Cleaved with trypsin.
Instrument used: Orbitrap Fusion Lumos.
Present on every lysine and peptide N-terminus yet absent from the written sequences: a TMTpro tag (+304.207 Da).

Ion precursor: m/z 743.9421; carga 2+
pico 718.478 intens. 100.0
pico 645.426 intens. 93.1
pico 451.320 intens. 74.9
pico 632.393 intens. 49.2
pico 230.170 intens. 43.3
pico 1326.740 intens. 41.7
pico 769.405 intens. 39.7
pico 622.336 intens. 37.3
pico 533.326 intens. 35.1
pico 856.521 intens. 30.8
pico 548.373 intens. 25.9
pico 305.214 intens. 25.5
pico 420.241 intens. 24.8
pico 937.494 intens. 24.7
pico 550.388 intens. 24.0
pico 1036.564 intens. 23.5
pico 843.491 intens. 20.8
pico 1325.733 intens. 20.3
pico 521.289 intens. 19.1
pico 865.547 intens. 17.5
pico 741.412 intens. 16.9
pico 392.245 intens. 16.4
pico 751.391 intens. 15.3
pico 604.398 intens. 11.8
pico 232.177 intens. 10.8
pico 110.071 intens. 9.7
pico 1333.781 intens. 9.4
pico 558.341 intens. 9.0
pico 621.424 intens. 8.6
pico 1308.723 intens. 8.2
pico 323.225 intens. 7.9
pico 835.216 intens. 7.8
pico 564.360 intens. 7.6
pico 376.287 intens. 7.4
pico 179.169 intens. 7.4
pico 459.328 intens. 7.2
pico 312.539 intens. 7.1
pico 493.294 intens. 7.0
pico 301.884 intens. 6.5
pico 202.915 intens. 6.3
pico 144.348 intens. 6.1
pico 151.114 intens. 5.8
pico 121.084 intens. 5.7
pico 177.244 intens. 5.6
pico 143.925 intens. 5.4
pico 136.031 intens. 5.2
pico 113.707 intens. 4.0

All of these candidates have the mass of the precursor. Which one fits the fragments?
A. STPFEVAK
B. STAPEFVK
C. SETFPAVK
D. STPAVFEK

C, sequence SETFPAVK. Series b and y, matched ions: 5 for A, 6 for B, 11 for C and 4 for D.

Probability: 99%
Fragment annotation: 451.320: y1; 550.388: y2; 621.424: y3; 718.478: y4; 865.547: y5; 392.245: b1; 521.289: b2; 622.336: b3; 769.405: b4; 937.494: b6; 1036.564: b7; 604.398: y3-NH3; 751.391: b4-H2O; 493.294: a2; 741.412: a4; 305.214: cleaved tag